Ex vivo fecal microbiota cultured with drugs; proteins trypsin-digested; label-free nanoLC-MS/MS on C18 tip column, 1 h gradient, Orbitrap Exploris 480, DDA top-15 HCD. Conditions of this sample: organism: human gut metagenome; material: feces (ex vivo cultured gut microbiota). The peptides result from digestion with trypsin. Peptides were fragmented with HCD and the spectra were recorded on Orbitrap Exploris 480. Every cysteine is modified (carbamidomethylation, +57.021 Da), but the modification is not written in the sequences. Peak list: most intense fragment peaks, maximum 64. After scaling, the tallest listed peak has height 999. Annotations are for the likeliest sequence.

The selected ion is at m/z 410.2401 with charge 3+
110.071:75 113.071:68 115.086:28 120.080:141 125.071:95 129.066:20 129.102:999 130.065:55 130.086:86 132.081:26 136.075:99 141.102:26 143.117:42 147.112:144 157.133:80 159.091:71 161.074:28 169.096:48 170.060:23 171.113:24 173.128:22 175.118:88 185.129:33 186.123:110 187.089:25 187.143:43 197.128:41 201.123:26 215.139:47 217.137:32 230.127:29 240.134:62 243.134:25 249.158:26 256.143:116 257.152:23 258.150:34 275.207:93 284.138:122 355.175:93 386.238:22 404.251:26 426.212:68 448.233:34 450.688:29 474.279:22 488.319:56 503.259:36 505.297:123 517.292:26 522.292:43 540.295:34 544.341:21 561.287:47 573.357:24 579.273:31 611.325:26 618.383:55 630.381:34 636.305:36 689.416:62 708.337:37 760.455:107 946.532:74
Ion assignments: 147.112 [y1 +K], 275.207 [y2 +K], 404.251 [y3 +E], 505.297 [y4 +T], 618.383 [y5 +L], 689.416 [y6 +A], 760.455 [y7 +A], 946.532 [y8 +W], 522.292 [y9^2 +P], 186.123 [b2 +GK], 540.295 [b5 +PWA], 611.325 [b6 +A], 129.102 [y1-H2O], 130.086 [y1-NH3], 386.238 [y3-H2O], 169.096 [b2-NH3], 355.175 [PWA internal], 426.212 [PWAA internal], 159.091 [imm W]
Call: GKPWAALTEKK, probability 0.99
Mods: none; Elemental formula: C57H93N15O15; Monoisotopic mass: 1227.6976 Da; Error: +0.7 ppm; Intensity explained: 53%; Backbone bonds with an ion: 9 of 10; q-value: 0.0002; Precursor neutral mass: 1227.698 Da